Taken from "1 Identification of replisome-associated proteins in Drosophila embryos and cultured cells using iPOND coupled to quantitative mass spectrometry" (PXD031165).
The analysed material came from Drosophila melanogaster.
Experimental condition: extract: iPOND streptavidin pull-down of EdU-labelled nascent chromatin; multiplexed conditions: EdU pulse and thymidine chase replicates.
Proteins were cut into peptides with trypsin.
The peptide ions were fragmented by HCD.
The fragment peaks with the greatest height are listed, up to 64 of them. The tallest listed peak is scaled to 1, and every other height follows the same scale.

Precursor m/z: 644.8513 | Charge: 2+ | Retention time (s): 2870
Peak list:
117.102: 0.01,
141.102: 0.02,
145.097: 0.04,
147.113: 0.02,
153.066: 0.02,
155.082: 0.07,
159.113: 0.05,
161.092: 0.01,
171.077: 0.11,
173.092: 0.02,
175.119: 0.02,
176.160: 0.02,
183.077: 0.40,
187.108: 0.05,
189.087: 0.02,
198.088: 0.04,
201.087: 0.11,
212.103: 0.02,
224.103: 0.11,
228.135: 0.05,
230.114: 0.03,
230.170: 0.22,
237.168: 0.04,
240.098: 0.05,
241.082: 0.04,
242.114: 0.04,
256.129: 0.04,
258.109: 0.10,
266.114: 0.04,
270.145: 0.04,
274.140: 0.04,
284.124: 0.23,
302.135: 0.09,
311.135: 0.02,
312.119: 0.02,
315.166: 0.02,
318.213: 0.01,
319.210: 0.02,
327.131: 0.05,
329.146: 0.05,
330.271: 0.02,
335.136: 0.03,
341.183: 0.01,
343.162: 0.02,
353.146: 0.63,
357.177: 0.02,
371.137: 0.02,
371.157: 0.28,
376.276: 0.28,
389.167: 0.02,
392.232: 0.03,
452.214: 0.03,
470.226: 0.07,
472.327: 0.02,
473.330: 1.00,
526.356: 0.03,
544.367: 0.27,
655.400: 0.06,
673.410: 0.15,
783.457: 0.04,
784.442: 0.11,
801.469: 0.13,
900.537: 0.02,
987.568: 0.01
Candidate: (+42.01)-SATSVQEAPK(+229.16) - 0.99
Bonds covered: 8 of 9
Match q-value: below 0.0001
Protein: Mitochondrial 2-oxoglutarate/malate carrier protein (Dmel\CG1907, Q9VAJ9)
Protein's organism: Drosophila melanogaster
Observed mass: 1287.688 Da
Annotation:
  473.330 y(2)+
  183.077 b(2)-H2O+
  376.276 y(1)+
  371.157 b(4)-H2O+
  544.367 y(3)+
  284.124 b(3)-H2O+
  230.170 whole tag
  673.410 y(4)+
  801.469 y(5)+
  171.077 int(TS-H2O)
  784.442 y(5)-NH3+
  201.087 b(2)+
  258.109 int(QE)
  302.135 b(3)+
  470.226 b(5)-H2O+
  655.400 y(4)-H2O+
  187.108 int(SV)
  159.113 int(SV-CO)
  228.135 int(VQ)
  329.146 int(QEA)
  240.098 int(QE-H2O)
  274.140 a(3)+
  783.457 y(5)-H2O+
  392.232 y(5)-H2O++
  230.114 int(QE-CO)
  526.356 y(3)-H2O+
  900.537 y(6)+
  189.087 int(TS)
  389.167 b(4)+
  311.135 int(QEA-H2O)
  357.177 int(VQE)
  315.166 int(SVQ)
  173.092 a(2)+
  987.568 y(7)+
  161.092 int(TS-CO)